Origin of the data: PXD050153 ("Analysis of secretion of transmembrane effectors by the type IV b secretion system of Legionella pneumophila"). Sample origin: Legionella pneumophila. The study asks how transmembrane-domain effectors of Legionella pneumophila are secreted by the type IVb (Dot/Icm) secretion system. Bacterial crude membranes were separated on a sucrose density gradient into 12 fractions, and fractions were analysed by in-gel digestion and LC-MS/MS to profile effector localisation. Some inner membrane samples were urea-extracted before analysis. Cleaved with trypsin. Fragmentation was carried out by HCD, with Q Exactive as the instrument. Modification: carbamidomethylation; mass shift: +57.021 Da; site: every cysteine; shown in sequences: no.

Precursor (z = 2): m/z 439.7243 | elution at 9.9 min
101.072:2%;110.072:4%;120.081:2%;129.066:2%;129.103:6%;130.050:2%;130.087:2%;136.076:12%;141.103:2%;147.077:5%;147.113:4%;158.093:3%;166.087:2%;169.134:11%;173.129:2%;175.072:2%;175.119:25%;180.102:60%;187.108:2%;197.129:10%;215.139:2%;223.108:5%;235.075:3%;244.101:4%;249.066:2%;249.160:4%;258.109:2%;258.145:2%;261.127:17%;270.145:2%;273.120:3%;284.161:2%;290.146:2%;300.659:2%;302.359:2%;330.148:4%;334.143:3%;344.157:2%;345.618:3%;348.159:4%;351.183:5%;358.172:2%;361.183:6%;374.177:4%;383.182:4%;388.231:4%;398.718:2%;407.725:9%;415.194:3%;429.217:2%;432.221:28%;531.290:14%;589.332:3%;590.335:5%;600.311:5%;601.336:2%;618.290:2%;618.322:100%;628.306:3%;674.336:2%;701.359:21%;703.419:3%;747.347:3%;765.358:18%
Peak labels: {"y1-NH3": 158.093, "y1": 175.119, "internal-SV": 187.108, "b2-CH4SO": 197.129, "internal-M(+15.99)S": 235.075, "internal-AAD": 258.109, "internal-SVA": 258.145, "b2": 261.127, "y2-NH3": 273.120, "b3-CH4SO": 284.161, "y2": 290.146, "y6-H2O++": 300.659, "b3-H2O": 330.148, "internal-M(+15.99)SV": 334.143, "y3-NH3": 344.157, "b3": 348.159, "y7-CH4SO++": 351.183, "y3": 361.183, "y7-H2O++": 374.177, "y7++": 383.182, "precursor-CH4SO++": 407.725, "y4-NH3": 415.194, "b4-H2O": 429.217, "y4": 432.221, "y5": 531.290, "y6-H2O": 600.311, "y6": 618.322, "y7-CH4SO": 701.359, "y7-H2O": 747.347, "y7": 765.358}
Plausible peptides:
1) IM(+15.99)SVAADR [99%]
PTMs: oxidation on M2; Elemental formula: C35H63N11O13S; Monoisotopic mass: 877.4328 Da; Share of listed intensity explained: 64%; Precursor neutral mass: 877.434 Da; Order not fixed by the main ion series: none